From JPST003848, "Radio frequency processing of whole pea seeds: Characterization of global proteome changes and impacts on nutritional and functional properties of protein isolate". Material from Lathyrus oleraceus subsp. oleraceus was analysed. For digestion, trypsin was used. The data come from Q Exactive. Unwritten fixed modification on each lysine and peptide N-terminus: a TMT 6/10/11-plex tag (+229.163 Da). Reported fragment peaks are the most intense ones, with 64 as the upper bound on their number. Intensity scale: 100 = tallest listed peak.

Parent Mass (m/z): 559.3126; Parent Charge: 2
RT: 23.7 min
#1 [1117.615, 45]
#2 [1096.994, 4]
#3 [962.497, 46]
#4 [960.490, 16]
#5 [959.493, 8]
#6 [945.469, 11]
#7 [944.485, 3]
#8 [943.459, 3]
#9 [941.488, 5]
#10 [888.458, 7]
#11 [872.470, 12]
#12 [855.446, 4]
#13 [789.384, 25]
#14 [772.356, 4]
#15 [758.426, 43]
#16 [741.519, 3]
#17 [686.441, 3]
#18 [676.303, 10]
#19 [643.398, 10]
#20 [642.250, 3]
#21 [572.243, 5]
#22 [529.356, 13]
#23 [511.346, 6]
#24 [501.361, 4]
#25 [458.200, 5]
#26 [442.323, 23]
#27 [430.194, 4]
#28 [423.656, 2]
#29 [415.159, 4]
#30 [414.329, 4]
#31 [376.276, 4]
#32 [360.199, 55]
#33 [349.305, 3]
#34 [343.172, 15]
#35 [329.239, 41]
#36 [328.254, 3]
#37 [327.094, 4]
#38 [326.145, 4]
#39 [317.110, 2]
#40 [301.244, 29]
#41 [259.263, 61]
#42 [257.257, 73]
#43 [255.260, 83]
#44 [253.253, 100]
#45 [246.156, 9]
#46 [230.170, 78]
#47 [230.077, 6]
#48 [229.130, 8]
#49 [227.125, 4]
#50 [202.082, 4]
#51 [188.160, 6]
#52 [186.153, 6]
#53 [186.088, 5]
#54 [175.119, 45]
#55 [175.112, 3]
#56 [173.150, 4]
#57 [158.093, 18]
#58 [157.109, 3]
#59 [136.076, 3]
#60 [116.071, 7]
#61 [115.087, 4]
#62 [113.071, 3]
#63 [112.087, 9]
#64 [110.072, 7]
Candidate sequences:
- VLSNDNAR - confident
Modified residues: only the fixed ones | Mass error: +1.4 ppm | Matched intensity: 51% | Cleavages seen: 7 of 7 | Protein: RuBisCO large subunit-binding protein subunit beta, chloroplastic (KIW84_060500, A0A9D4W1M3) | Taxon: Pisum sativum | Measured neutral mass: 1116.611 Da | Order taken from the database: none
Identified fragments:
175.119 → y1
246.156 → y2
360.199 → y3
676.303 → y6
789.384 → y7
329.239 → b1
442.323 → b2
529.356 → b3
643.398 → b4
758.426 → b5
872.470 → b6
157.109 → y1-H2O
158.093 → y1-NH3
229.130 → y2-NH3
343.172 → y3-NH3
458.200 → y4-NH3
572.243 → y5-NH3
772.356 → y7-NH3
511.346 → b3-H2O
855.446 → b6-NH3
301.244 → a1
414.329 → a2
501.361 → a3
1117.615 → prec
317.110 → internal SND
415.159 → internal NDNA
430.194 → internal LSND
112.087 → imm R-NH3
230.170 → whole tag